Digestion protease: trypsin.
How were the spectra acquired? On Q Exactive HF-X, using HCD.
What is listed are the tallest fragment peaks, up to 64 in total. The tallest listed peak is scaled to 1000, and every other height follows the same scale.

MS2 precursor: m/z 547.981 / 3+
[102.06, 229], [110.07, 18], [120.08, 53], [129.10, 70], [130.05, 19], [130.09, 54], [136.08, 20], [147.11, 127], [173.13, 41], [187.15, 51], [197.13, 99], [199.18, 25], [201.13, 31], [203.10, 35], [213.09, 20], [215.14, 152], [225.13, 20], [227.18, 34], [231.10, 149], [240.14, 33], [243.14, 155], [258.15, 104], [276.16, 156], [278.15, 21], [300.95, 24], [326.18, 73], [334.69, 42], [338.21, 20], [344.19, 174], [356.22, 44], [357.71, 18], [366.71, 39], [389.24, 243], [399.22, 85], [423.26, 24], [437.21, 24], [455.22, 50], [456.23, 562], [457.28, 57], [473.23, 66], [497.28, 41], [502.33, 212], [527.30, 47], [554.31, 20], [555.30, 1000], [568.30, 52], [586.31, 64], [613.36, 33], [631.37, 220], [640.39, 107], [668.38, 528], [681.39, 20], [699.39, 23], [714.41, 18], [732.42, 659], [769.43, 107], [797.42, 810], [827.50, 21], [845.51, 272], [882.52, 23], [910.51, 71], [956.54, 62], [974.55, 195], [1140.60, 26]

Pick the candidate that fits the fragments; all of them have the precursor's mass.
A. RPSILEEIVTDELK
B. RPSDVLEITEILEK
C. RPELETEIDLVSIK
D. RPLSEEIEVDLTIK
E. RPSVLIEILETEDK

B, peptide RPSDVLEITEILEK. Matched b and y ions per candidate: 2 for A, 19 for B, 1 for C, 1 for D and 1 for E.

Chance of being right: 99%
Assigned peaks: 102.06 [imm. E], 129.10 [y1-H2O], 130.09 [y1-NH3], 147.11 [y1], 187.15 [int IT-CO], 197.13 [int IT-H2O], 199.18 [int IL-CO], 203.10 [int TE-CO], 213.09 [int TE-H2O], 215.14 [int IT], 225.13 [int LE-H2O], 227.18 [int IL], 231.10 [int TE], 243.14 [int LE], 258.15 [y2-H2O], 276.16 [y2], 278.15 [b5^2], 326.18 [int EIT-H2O], 334.69 [b6^2], 338.21 [int LEI-H2O], 344.19 [int EIT], 356.22 [int LEI], 357.71 [y6-H2O^2], 366.71 [y6^2], 389.24 [y3], 399.22 [b7^2], 423.26 [y7^2], 456.23 [b4], 473.23 [int EITE], 497.28 [b9-H2O^2], 502.33 [y4], 527.30 [a5], 555.30 [b5], 613.36 [y5-H2O], 631.37 [y5], 640.39 [a6], 668.38 [b6], 714.41 [y6-H2O], 732.42 [y6], 769.43 [a7], 797.42 [b7], 827.50 [y7-H2O], 845.51 [y7], 882.52 [a8], 910.51 [b8], 956.54 [y8-H2O], 974.55 [y8], 1140.60 [b10]